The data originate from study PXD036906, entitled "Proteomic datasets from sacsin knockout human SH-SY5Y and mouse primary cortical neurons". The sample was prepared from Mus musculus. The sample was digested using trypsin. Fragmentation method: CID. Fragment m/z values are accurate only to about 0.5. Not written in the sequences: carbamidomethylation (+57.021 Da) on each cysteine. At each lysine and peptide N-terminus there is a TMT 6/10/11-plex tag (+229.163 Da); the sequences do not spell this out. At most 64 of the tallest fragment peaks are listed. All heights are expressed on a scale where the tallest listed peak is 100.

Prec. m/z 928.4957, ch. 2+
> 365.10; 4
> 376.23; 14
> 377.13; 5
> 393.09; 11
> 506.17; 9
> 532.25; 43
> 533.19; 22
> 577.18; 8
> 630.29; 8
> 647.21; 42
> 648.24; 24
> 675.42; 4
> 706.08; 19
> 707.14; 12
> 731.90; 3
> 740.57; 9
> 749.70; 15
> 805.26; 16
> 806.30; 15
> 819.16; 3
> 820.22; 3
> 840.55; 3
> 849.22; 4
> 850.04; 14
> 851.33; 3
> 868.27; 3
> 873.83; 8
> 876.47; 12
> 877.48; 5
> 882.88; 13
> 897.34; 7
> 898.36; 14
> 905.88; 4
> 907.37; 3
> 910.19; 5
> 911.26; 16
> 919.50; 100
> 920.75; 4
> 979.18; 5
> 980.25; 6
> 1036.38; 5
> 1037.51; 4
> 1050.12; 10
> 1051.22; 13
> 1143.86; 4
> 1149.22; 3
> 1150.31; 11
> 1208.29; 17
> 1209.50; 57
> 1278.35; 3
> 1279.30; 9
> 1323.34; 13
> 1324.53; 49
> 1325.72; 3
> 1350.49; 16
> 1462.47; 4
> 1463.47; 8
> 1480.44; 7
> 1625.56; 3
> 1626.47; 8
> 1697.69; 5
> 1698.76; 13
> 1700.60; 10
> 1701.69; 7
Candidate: YLAEVACGDDRK with an M+1 precursor
How sure: high, 90%
Lower-ranked matches: NYAEVYEPEGVK (very low, 5%)
Different peptides fit this precursor.
Modified residues: only the fixed ones | Monoisotopic mass: 1853.9711 Da | Share of listed intensity explained: 32% | Cleavages seen: 10 of 11 | Residues whose order the peaks leave open: G8-D9
Identified fragments under the best match:
  365.10 a1
  376.23 y1
  393.09 b1
  506.17 b2
  532.25 y2
  577.18 b3
  630.29 y3-NH3
  647.21 y3
  675.42 y10^2
  706.08 b4
  805.26 b5
  819.16 y5
  876.47 b6
  877.48 b6+i
  979.18 y6
  1036.38 b7
  1037.51 b7+i
  1050.12 y7
  1149.22 y8
  1208.29 b9
  1278.35 y9
  1323.34 b10